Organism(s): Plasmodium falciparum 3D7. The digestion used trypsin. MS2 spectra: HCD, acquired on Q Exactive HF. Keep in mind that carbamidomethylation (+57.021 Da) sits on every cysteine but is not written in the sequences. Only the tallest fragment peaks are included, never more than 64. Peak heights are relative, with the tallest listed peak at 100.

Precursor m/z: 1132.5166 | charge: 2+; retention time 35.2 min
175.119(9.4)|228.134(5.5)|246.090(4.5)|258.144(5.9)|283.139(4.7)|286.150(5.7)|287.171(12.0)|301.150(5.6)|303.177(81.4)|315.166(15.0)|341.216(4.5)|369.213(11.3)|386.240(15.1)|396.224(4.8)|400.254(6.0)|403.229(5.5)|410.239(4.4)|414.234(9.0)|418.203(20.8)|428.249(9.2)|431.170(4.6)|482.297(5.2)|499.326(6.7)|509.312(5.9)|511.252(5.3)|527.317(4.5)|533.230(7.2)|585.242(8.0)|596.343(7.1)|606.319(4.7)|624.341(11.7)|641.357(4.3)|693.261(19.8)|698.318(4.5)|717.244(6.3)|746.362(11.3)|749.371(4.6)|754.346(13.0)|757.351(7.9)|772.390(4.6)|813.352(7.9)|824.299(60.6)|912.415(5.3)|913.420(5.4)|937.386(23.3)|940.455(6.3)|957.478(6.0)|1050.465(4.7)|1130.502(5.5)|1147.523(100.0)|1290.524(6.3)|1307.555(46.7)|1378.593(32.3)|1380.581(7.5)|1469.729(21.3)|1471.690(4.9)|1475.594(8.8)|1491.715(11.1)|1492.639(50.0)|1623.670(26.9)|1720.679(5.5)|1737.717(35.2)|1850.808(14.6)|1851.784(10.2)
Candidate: VGSGLLNMNACPLIMCDDQR (very strong)
Molecular formula: C91H154N28O31S4 | Theoretical neutral mass: 2263.0218 Da | Precursor error: -1.4 ppm | Organism: Plasmodium falciparum | Order not fixed by the main ion series: V1-G4
Fragment annotation:
  175.119 y1
  228.134 internal-LN
  246.090 internal-NM
  258.144 internal-SGL
  283.139 b4-H2O
  286.150 y2-NH3
  301.150 b4
  303.177 y2
  315.166 internal-GSGL
  341.216 internal-LLN
  386.240 a5
  396.224 b5-H2O
  414.234 b5
  418.203 y3
  431.170 internal-NMNA
  499.326 a6
  509.312 b6-H2O
  527.317 b6
  533.230 y4
  641.357 b7
  693.261 y5
  824.299 y6
  937.386 y7
  940.455 b10-NH3
  957.478 b10
  1050.465 y8
  1130.502 y9-NH3
  1147.523 y9
  1290.524 y10-NH3
  1307.555 y10
  1378.593 y11
  1475.594 y12-NH3
  1492.639 y12
  1623.670 y13
  1720.679 y14-NH3
  1737.717 y14
  1850.808 y15